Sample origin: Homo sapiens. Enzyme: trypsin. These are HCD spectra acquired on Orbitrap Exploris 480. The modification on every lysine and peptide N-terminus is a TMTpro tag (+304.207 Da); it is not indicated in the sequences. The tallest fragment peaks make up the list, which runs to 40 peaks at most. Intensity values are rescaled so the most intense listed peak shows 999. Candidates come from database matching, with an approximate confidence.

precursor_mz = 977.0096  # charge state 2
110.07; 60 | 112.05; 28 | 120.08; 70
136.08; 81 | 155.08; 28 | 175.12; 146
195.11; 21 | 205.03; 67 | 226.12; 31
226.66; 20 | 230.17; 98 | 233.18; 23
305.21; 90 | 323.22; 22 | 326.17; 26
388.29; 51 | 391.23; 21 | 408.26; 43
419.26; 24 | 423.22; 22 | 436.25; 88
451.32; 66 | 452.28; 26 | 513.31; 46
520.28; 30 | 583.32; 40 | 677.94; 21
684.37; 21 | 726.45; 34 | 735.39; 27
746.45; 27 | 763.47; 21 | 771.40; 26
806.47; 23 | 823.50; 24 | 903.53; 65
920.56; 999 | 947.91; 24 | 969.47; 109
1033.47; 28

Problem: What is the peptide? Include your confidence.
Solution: MFTSM[Oxidation]DPPPVELIR [0.99]

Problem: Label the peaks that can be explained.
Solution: y1 (175.12), y6 (726.45), y7 (823.50), y8 (920.56), b1 (436.25), b2 (583.32), b3 (684.37), b4 (771.40), b6 (1033.47), y7-NH3 (806.47), y8-NH3 (903.53), b6-CH4SO (969.47), a1 (408.26), int(PP) (195.11), int(PVE) (326.17), int(PPPV) (391.23), int(PPVE) (423.22), int(PPPVE) (520.28), F immonium (120.08), whole tag (305.21)

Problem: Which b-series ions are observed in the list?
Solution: b1, b2, b3, b4 and b6.

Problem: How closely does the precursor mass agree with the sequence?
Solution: Calculation gives m/z 977.0109, hence an error of -1.3 ppm.